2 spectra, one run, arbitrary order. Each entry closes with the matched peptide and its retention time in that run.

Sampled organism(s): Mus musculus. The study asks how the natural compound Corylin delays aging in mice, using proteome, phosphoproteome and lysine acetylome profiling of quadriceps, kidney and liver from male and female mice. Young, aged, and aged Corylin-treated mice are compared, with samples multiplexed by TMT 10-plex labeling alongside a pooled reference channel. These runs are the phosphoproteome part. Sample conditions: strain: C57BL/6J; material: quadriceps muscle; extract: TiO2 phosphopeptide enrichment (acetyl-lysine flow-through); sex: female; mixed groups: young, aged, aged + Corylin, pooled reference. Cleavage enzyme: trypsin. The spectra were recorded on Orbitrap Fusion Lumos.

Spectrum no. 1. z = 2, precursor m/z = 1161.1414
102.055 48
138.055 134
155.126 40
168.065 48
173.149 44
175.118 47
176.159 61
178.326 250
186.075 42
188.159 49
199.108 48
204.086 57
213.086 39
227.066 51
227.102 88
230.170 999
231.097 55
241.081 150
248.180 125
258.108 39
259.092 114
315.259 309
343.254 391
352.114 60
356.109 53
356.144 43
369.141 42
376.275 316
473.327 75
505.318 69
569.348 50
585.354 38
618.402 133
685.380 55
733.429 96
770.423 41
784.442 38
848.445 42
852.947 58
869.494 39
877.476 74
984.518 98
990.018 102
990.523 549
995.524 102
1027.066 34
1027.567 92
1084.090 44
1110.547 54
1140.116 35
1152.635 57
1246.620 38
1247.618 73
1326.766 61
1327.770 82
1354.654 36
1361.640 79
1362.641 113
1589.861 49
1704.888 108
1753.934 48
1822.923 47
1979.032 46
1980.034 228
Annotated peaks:
376.28  y(1) +K(+229.16)
505.32  y(2) +Q(+0.98)
618.40  y(3) +I
733.43  y(4) +D
995.52  y(6) +FD
1110.55  y(7) +D
1979.03  y(13)
990.02  y(13)++
343.25  b(1) +(+229.16)-I
569.35  b(3) +PE
1326.77  b(8)
315.26  a(1)
1152.64  precursor-NH3++
770.42  int(PEGEK(+229.16))
869.49  int(PEGEK(+229.16)V)
102.06  imm(E)
230.17  cleaved tag
1327.77  b(8) 13C
Candidates:
* (+229.16)-IPEGEK(+229.16)VDFDDIQ(+0.98)K(+229.16) (confidence 99%)
RT (min): 59.9

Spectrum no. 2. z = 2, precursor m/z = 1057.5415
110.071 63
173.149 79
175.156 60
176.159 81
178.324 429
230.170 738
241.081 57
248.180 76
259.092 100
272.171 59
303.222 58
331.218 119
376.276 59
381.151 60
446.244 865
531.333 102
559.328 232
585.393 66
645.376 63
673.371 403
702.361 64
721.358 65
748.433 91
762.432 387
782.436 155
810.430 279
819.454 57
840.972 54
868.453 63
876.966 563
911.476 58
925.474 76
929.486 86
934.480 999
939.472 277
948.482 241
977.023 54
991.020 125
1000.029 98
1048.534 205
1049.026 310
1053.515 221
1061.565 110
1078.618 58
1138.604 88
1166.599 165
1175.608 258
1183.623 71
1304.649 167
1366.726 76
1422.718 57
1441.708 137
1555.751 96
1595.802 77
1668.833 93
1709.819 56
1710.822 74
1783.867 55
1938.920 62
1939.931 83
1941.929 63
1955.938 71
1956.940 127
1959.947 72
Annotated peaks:
948.48  y(7)
1061.57  y(8) +L
1175.61  y(9) +N
1304.65  y(10) +E
1441.71  y(11) +H
721.36  y(11)++
1555.75  y(12) +N
1668.83  y(13) +L
1783.87  y(14) +D
331.22  b(1) +(+229.16)-T
446.24  b(2) +D
559.33  b(3) +L
673.37  b(4) +N
810.43  b(5) +H
939.47  b(6) +E
1053.52  b(7) +N
1166.60  b(8) +L
762.43  b(9)++ +K(+229.16)
819.45  b(11)++ +GG
876.97  b(12)++ +D
934.48  b(13)++ +D
991.02  b(14)++ +L
782.44  b(10)-NH3++
868.45  b(12)-NH3++
925.47  b(13)-H2O++
303.22  a(1)
531.33  a(3)
645.38  a(4)
911.48  a(6)
1138.60  a(8)
1048.53  precursor-H2O++
1049.03  precursor-NH3++
381.15  int(NHE)
585.39  int(NLK(+229.16))
110.07  imm(H)
230.17  cleaved tag
Candidates:
* (+229.16)-TDLNHENLK(+229.16)GGDDLD (confidence 99%)
RT (min): 39.8